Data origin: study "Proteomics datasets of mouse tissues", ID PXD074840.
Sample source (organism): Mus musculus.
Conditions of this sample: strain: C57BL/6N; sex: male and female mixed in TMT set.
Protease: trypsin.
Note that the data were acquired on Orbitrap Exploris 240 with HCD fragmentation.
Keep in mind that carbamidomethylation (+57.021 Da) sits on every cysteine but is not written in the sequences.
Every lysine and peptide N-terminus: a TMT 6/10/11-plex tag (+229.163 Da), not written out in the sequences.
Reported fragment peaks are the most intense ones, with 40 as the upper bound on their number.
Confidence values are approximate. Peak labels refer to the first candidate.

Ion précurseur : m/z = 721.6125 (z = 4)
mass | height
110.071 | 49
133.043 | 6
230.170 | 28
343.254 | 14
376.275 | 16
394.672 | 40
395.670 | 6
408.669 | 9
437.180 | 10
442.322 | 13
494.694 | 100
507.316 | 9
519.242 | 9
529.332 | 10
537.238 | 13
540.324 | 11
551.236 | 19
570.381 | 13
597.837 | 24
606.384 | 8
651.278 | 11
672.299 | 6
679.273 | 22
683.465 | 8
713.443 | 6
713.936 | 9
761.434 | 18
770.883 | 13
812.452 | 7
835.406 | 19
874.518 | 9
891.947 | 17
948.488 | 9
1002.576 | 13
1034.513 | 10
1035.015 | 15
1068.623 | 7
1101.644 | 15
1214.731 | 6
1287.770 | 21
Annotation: {"376.275": "y1", "507.316": "y2", "606.384": "y3", "529.332": "b2", "812.452": "b5", "110.071": "immonium H", "133.043": "immonium C(cam)", "230.170": "tag ion"}
Potential peptides:
- WLPGEPSHENNRQEDCVVMK (good, 90%)
PTMs: only the fixed ones
Calculated mass: 2882.4209 Da
Error: -0.0 ppm
Intensity explained: 20%
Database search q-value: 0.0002
Species: Mus musculus
Likely co-fragmented peptide: LVQLGQAEK (2+, m/z 722.45): b2 442.322, b3 570.381, b4 683.465, y5 761.434, y6 874.518, y7 1002.576, b8 1068.623, y8 1101.644